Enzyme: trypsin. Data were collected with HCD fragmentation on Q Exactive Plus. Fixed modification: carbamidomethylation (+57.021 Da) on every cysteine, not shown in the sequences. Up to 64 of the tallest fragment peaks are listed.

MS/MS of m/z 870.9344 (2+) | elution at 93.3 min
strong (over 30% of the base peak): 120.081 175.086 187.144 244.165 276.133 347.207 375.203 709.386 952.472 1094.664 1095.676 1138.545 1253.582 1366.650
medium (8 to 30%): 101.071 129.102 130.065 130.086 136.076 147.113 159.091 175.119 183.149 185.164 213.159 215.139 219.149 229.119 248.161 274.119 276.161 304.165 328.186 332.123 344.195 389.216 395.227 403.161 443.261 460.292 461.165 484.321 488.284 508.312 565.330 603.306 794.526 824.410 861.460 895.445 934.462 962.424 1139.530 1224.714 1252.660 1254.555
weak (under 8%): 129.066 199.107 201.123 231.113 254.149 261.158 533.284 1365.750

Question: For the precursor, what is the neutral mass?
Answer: 1739.854 Da = 2 × (m/z − 1.00728).

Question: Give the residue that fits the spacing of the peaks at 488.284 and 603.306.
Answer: The interval measures 115.022 and matches aspartate (D), residue mass 115.027.

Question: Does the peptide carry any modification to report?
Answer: None.

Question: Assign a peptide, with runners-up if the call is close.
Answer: AGFVLDWGADGSGLFTK, 0.99

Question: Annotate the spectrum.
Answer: 147.113 y1 | 248.161 y2 | 395.227 y3 | 508.312 y4 | 565.330 y5 | 709.386 y7 | 824.410 y8 | 895.445 y9 | 952.472 y10 | 1138.545 y11 | 1253.582 y12 | 1366.650 y13 | 129.066 b2 | 276.133 b3 | 375.203 b4 | 488.284 b5 | 603.306 b6 | 129.102 y1-H2O | 130.086 y1-NH3 | 934.462 y10-H2O | 101.071 a2 | 347.207 a4 | 460.292 a5 | 185.164 int VL-CO | 201.123 int LD-CO | 213.159 int VL | 229.119 int LD | 261.158 int LF | 304.165 int GFV | 328.186 int VLD | 120.081 imm. F | 159.091 imm. W

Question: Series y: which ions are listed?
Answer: y1, y2, y3, y4, y5, y7, y8, y9, y10, y11, y12 and y13.

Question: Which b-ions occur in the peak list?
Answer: b2, b3, b4, b5 and b6.

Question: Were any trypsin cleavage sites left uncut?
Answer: Count: 0.

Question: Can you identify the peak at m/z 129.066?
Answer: What appears at m/z 129.066 is b2, namely the first 2 residues (AG), charge 1+.